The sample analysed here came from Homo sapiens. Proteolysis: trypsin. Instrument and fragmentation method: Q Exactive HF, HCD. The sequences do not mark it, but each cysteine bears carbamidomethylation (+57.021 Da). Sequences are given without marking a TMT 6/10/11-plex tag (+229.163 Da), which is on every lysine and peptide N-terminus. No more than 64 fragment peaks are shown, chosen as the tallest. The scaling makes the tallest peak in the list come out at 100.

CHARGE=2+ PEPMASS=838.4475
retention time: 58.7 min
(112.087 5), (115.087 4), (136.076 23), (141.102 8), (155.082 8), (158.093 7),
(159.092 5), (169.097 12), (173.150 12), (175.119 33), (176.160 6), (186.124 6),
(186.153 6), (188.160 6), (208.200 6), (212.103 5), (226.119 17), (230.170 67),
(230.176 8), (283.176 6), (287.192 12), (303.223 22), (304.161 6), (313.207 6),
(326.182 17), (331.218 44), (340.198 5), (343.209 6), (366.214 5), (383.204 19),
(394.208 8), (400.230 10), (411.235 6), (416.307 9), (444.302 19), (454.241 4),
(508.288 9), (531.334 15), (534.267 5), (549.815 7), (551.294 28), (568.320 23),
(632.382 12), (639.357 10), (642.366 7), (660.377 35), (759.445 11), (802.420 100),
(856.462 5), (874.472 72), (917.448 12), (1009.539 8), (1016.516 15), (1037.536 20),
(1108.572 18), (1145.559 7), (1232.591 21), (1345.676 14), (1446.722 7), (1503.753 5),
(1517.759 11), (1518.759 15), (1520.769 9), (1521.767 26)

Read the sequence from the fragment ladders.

The precursor has m/z 838.4475 and charge 2+, which gives a neutral mass of 1674.880 Da.

y series read C-terminus first; origin at water plus a proton (19.018):
y1 175.119: +156.101 = R
y3 343.209: +168.090 = a gap that may be A + P (this step gives no order)
y4 400.230: +57.021 = G
y6 568.320: +168.090 = a gap that may be A + P (this step gives no order)
y7 639.357: +71.037 = A
y8 802.420: +163.063 = Y
y9 917.448: +115.028 = D
y10 1016.516: +99.068 = V
y11 1145.559: +129.043 = E
y12 1232.591: +87.032 = S
y13 1345.676: +113.085 = L/I
Spacing between the final y ion and MH+: 330.21 = T with the terminal +229.16

Reading from the N-terminal end, the b series starts at a proton (1.007):
b1 331.218: +330.211 = T with the terminal +229.16
b2 444.302: +113.084 = L/I
b3 531.334: +87.032 = S
b4 660.377: +129.043 = E
b5 759.445: +99.068 = V
b6 874.472: +115.027 = D
b7 1037.536: +163.064 = Y
b8 1108.572: +71.036 = A

These singly charged ions give only part of the sequence: TLSEVDYA{168.090}G{168.090}R. L is written for L/I.

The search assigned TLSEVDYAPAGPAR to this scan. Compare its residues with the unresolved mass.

168.090 Da is PA, whose residues add up to 168.090.
168.090 Da is PA, whose residues add up to 168.090.
The whole peptide comes to 1674.878 Da, against 1674.880 measured.

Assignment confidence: near certain, 99%
Interpreted peaks: 112.087 immonium R-NH3, 136.076 immonium Y, 141.102 int. AP-CO, 155.082 int. GP, 158.093 y1-NH3, 169.097 int. AP, 175.119 y1, 226.119 int. PAG, 230.170 intact tag, 303.223 a1, 326.182 y3-NH3, 331.218 b1, 343.209 y3, 383.204 y4-NH3, 394.208 int. PAGPA, 400.230 y4, 416.307 a2, 444.302 b2, 454.241 y5-NH3, 531.334 b3, 551.294 y6-NH3, 568.320 y6, 632.382 a4, 639.357 y7, 642.366 b4-H2O, 660.377 b4, 759.445 b5, 802.420 y8, 856.462 b6-H2O, 874.472 b6, 917.448 y9, 1009.539 a7, 1016.516 y10, 1037.536 b7, 1108.572 b8, 1145.559 y11, 1232.591 y12, 1345.676 y13